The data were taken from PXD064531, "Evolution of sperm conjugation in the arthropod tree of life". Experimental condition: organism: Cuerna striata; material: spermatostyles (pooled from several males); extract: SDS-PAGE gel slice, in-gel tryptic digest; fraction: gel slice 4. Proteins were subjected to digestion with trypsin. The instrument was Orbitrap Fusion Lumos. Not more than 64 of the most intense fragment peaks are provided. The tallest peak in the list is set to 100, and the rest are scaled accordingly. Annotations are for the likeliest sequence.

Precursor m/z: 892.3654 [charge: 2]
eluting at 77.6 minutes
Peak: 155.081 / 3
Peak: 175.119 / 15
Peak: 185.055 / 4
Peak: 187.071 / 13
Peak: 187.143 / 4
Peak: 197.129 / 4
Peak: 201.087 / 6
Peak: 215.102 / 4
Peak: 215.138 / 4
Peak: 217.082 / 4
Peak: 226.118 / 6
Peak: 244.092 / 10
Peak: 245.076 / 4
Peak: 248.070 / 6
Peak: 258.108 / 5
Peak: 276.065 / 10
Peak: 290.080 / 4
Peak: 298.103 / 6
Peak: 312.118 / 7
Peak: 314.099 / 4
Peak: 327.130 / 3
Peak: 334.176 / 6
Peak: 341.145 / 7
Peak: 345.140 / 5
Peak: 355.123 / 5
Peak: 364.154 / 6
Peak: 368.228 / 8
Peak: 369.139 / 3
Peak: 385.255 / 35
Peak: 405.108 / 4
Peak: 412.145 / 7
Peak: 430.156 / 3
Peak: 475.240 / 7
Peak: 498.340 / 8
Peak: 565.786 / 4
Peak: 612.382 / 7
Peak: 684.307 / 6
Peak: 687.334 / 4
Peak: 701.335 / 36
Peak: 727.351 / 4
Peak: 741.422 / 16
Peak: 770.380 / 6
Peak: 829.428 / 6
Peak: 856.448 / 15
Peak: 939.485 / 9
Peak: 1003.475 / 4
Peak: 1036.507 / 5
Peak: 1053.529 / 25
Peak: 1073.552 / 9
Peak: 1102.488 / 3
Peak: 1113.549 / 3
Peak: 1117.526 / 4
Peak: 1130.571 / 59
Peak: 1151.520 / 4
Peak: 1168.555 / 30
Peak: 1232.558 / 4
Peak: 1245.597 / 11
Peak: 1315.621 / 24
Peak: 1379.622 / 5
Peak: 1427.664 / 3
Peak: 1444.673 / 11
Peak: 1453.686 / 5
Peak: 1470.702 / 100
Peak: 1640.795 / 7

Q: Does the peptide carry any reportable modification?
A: Yes. On the peptide: deamidation on N1, carbamidomethylation on C2 and oxidation on M7.

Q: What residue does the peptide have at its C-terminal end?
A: R (arginine).

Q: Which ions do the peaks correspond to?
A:
* 175.119 = y1
* 385.255 = y3
* 498.340 = y4
* 612.382 = y5
* 741.422 = y6
* 856.448 = y7
* 1117.526 = y9
* 1232.558 = y10
* 1379.622 = y11
* 276.065 = b2
* 405.108 = b3
* 368.228 = y3-NH3
* 939.485 = y8-CH4SO
* 1053.529 = y9-CH4SO
* 1168.555 = y10-CH4SO
* 1315.621 = y11-CH4SO
* 1444.673 = y12-CH4SO
* 248.070 = a2

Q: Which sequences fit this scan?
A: N(deam)C(cam)EFDNM(ox)DENLPIR, probability 0.99

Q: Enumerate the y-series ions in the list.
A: y1, y3, y4, y5, y6, y7, y9, y10 and y11.

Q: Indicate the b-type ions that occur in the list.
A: b2 and b3.

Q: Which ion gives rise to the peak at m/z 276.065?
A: At m/z 276.065: b2, corresponding to the first 2 residues (NC), charge 1+.